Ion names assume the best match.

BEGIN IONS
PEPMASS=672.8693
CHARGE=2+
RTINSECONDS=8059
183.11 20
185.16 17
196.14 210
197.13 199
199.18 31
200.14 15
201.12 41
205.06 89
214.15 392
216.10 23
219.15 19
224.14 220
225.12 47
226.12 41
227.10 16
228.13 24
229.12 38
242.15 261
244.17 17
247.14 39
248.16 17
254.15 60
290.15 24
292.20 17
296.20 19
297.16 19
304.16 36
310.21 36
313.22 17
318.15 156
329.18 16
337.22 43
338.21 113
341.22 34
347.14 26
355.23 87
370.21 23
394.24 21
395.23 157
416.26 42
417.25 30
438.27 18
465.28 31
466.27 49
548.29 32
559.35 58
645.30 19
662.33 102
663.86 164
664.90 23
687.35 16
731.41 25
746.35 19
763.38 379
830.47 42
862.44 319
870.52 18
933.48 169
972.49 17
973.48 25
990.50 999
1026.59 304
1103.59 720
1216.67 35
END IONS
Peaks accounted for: 304.16 is y(2) +ER, 417.25 is y(3) +I, 548.29 is y(4) +M, 662.33 is y(5) +N, 763.38 is y(6) +T, 862.44 is y(7) +V, 933.48 is y(8) +A, 990.50 is y(9) +G, 1103.59 is y(10) +I, 1216.67 is y(11) +L, 242.15 is b(2) +QL, 355.23 is b(3) +I, 645.30 is y(5)-17, 746.35 is y(6)-17, 972.49 is y(9)-18, 973.48 is y(9)-17, 224.14 is b(2)-18, 225.12 is b(2)-17, 337.22 is b(3)-18, 338.21 is b(3)-17, 394.24 is b(4)-18, 395.23 is b(4)-17, 465.28 is b(5)-18, 466.27 is b(5)-17, 214.15 is a(2), 663.86 is parent-18^2, 183.11 is VT-18 internal, 201.12 is VT internal, 216.10 is TN internal, 228.13 is GAV internal, 329.18 is GAVT internal, 341.22 is IGAV internal, 347.14 is TNM internal
Sequence: QLIGAVTNMIER (0.99)
Modifications: none; Formula: C57H101N17O18S; Bonds covered: 10 of 11; Source protein: Nucleoside diphosphate kinase (ndk, Q8KAZ6); Position in protein: 16-27

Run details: The sample was obtained from Chlorobaculum tepidum TLS. Sample conditions: material: whole cell lysate; time: 20 hours post incubation. Protein digestion was performed with trypsin. Peptide fragmentation: HCD.